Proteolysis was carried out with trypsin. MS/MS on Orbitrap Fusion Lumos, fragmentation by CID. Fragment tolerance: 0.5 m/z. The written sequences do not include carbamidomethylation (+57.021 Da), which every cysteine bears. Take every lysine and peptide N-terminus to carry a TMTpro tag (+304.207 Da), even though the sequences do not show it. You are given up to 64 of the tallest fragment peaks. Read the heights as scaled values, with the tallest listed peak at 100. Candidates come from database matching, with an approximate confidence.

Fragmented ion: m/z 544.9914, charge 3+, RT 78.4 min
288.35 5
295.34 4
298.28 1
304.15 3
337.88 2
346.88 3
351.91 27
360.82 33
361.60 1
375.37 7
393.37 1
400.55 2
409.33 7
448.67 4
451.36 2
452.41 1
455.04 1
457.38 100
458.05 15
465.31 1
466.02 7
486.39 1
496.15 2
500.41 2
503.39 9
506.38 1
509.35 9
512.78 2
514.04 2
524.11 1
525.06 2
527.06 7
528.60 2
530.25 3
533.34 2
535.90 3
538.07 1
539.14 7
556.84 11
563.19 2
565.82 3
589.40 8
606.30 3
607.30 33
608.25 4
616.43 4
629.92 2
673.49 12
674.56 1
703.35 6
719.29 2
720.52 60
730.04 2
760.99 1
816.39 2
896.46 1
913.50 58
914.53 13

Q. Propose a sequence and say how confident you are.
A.
- SNTLPISLQSIR | 0.99

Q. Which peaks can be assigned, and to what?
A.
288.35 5 y(2)
295.34 4 unassigned
298.28 1 unassigned
304.15 3 unassigned
337.88 2 unassigned
346.88 3 unassigned
351.91 27 unassigned
360.82 33 b(4)++
361.60 1 unassigned
375.37 7 y(3)
393.37 1 unassigned
400.55 2 unassigned
409.33 7 unassigned
448.67 4 unassigned
451.36 2 unassigned
452.41 1 unassigned
455.04 1 unassigned
457.38 100 y(8)++
458.05 15 unassigned
465.31 1 unassigned
466.02 7 b(6)++
486.39 1 unassigned
496.15 2 unassigned
500.41 2 b(7)-H2O++
503.39 9 y(4)
506.38 1 unassigned
509.35 9 b(7)++
512.78 2 unassigned
514.04 2 unassigned
524.11 1 unassigned
525.06 2 unassigned
527.06 7 unassigned
528.60 2 unassigned
530.25 3 unassigned
533.34 2 unassigned
535.90 3 unassigned
538.07 1 unassigned
539.14 7 unassigned
556.84 11 b(8)-H2O++
563.19 2 unassigned
565.82 3 b(8)++
589.40 8 b(3)-H2O
606.30 3 unassigned
607.30 33 b(3)
608.25 4 b(3) isotope
616.43 4 y(5)
629.92 2 unassigned
673.49 12 b(10)++
674.56 1 unassigned
703.35 6 unassigned
719.29 2 unassigned
720.52 60 b(4)
730.04 2 unassigned
760.99 1 unassigned
816.39 2 unassigned
896.46 1 unassigned
913.50 58 y(8)
914.53 13 y(8) isotope

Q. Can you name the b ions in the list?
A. b3, b4, b6, b7, b8 and b10.

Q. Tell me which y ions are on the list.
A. y2, y3, y4, y5 and y8.

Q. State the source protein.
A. Leucine-rich PPR motif-containing protein, mitochondrial (LRPPRC, P42704), residues 530 to 541.